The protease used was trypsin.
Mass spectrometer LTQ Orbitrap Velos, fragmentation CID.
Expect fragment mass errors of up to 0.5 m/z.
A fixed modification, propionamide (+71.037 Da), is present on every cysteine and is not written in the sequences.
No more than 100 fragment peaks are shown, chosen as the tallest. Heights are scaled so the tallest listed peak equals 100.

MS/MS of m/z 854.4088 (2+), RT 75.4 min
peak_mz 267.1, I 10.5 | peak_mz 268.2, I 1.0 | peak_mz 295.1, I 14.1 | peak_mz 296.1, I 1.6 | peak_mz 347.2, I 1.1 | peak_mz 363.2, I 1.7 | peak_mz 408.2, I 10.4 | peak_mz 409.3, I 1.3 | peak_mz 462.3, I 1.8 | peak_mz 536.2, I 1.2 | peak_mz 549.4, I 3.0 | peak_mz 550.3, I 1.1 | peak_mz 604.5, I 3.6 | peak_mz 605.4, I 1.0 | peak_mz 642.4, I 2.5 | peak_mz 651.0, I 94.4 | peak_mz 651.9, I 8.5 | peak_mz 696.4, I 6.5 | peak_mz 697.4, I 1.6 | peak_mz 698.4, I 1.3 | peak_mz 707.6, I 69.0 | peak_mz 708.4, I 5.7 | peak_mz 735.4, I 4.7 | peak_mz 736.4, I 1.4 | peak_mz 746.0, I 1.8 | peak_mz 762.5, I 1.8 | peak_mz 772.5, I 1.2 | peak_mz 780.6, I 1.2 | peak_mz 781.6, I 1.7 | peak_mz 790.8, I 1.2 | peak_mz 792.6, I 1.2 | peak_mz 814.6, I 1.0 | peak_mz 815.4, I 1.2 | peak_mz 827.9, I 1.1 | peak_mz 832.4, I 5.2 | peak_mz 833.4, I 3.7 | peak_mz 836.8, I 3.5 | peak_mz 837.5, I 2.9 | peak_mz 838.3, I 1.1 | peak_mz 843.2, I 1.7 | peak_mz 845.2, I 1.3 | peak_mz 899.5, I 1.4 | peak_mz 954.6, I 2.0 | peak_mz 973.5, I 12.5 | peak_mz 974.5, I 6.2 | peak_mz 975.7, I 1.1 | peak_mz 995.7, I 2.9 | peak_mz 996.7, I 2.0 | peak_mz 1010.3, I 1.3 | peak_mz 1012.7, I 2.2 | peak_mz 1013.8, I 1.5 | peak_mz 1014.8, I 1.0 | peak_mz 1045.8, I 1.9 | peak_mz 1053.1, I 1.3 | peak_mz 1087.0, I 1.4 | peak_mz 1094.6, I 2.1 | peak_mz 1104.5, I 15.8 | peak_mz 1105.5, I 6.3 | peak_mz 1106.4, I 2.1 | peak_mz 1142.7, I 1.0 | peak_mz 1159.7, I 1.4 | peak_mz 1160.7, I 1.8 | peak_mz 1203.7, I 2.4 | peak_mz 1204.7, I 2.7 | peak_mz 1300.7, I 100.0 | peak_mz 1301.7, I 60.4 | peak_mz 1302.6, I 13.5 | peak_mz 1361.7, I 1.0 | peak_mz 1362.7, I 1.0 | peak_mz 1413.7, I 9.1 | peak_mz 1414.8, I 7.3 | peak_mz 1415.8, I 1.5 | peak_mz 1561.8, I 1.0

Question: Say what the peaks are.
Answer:
267.1 a2
295.1 b2
408.2 b3
409.3 b3 isotope
549.4 y5
550.3 y5 isotope
604.5 b5
605.4 b5 isotope
651.0 y11^2
696.4 y6
697.4 y6 isotope
707.6 y12^2
735.4 b6
736.4 b6 isotope
832.4 b7-NH3
973.5 y8
974.5 y8 isotope
1012.7 b8
1013.8 b8 isotope
1104.5 y9
1105.5 y9 isotope
1203.7 y10
1300.7 y11
1301.7 y11 isotope
1413.7 y12

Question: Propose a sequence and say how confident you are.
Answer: FFLPVMNYFSDAEK [confident]

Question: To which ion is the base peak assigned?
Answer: m/z 1300.7 is due to y11, that is, the last 11 residues (PVMNYFSDAEK), charge 1+.